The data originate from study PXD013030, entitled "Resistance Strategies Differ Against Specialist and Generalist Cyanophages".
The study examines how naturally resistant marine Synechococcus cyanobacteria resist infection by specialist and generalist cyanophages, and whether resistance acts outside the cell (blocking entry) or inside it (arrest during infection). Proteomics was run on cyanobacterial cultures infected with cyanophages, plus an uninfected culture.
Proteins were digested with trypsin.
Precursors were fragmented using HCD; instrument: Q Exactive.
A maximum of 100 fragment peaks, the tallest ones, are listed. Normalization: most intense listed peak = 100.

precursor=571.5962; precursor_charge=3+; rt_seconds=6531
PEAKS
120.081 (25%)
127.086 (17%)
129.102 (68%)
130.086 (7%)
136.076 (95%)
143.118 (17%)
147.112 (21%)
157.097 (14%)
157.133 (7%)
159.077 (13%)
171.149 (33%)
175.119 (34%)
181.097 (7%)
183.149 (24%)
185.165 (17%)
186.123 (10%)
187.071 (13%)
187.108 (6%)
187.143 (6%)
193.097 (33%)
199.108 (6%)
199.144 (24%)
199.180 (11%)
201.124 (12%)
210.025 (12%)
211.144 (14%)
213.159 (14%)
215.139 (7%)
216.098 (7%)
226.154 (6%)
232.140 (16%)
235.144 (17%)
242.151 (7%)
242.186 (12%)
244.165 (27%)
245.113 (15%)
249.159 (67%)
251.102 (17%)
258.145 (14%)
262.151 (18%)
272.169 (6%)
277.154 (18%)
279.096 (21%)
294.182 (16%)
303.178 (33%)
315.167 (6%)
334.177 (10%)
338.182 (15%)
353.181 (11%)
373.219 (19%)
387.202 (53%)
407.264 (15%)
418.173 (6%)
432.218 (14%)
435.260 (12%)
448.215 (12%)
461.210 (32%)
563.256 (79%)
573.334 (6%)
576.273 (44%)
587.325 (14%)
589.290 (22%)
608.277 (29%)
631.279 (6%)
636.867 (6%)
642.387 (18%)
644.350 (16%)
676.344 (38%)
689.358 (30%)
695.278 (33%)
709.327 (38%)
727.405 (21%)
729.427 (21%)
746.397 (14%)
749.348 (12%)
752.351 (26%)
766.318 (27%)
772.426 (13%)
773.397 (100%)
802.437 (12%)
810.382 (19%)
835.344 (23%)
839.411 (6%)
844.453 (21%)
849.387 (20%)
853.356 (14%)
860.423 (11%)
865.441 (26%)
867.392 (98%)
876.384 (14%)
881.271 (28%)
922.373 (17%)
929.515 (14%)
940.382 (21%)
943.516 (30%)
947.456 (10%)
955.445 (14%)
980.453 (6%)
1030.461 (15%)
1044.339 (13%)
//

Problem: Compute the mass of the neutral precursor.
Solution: It comes to 1711.767 Da, via (m/z − 1.00728) × 3.

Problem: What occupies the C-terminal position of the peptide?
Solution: Arginine, symbol R.

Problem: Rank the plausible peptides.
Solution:
1) M(+15.99)RFEDASSPLMEQR - 99%

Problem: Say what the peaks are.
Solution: y1 at 175.119 | y2 at 303.178 | y3 at 432.218 | y4 at 563.256 | y5 at 676.344 | y6 at 773.397 | y6 2+ at 387.202 | y7 at 860.423 | y8 at 947.456 | b5 at 695.278 | b6 at 766.318 | b7 at 853.356 | b8 at 940.382 | b5-CH4SO at 631.279 | b7-H2O at 835.344 | b7-H2O 2+ at 418.173 | b8-CH4SO at 876.384 | b8-H2O at 922.373 | imm(F) at 120.081

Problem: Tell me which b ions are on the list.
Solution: b5, b6, b7 and b8.

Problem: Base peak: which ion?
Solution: What appears at m/z 773.397 is y6, namely the last 6 residues (PLMEQR), charge 1+.

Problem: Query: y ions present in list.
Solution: y1, y2, y3, y4, y5, y6, y7 and y8.

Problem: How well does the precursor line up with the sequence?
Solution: The mass error is +0.6 ppm, as the calculated m/z is 571.5959.